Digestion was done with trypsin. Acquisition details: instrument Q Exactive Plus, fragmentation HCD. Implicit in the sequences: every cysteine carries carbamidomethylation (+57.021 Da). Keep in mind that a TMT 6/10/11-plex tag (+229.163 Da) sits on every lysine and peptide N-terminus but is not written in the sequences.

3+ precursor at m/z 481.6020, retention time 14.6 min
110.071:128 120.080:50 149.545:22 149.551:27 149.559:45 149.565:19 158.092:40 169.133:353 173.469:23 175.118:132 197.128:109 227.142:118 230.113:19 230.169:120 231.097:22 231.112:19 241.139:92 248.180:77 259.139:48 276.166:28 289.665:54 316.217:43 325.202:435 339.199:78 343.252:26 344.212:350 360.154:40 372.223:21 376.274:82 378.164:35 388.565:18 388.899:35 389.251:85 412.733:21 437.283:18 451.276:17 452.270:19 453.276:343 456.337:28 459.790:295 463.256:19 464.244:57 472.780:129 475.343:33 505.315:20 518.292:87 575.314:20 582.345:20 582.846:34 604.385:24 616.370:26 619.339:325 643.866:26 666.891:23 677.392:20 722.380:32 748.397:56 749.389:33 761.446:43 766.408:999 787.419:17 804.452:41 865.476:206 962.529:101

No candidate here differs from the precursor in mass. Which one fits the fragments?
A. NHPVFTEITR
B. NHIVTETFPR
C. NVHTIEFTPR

(A)
Number of matched b and y ions: 15 for A, 4 for B and 2 for C.

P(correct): 99%
Ion assignments:
y6 766.408
internal PV-CO 169.133
b1 344.212
a2 453.276
y5 619.339
y7 865.476
y1 175.118
Imm-H 110.071
whole tag 230.169
internal PV 197.128
y8 962.529
b2^2 241.139
y4 518.292
y3 389.251
b4^2 339.199
b2-NH3 464.244
y6-H2O 748.397
b3^2 289.665
Imm-F 120.080
y2-NH3 259.139
a1 316.217
internal FTE-H2O 360.154
y1-NH3 158.092
internal FTE 378.164
y2 276.166
internal TE 231.097
y3-NH3 372.223
b5^2 412.733
b8-H2O^2 575.314
b4 677.392
b6^2 463.256